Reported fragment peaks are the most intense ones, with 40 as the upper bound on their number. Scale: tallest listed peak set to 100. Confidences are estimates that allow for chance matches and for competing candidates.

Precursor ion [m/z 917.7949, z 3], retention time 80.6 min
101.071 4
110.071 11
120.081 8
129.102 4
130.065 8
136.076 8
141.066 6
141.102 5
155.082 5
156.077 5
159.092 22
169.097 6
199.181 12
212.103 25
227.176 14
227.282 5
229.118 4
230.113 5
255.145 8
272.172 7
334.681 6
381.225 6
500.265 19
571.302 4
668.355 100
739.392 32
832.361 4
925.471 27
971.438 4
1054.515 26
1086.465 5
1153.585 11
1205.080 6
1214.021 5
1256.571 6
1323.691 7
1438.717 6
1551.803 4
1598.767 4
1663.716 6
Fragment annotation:
272.172,y2
500.265,y4
571.302,y5
668.355,y6
334.681,y6²⁺
739.392,y7
925.471,y8
1054.515,y9
1153.585,y10
1323.691,y12
1438.717,y13
1551.803,y14
1205.080,y22²⁺
230.113,b3
1598.767,b16
255.145,y2-NH3
141.066,b2-H2O
212.103,b3-H2O
141.102,int AP-CO
169.097,int AP
229.118,int LD
110.071,immonium H
120.081,immonium F
159.092,immonium W
Peptide: GTALGNFGVDHMLDGLVEWAPAPMPR (confidence 90%)
Formula: C123H187N33O35S2 | Matched intensity: 78% | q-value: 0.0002 | Neutral mass: 2750.363 Da

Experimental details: The enzyme used for digestion was trypsin. The fragments were produced by HCD.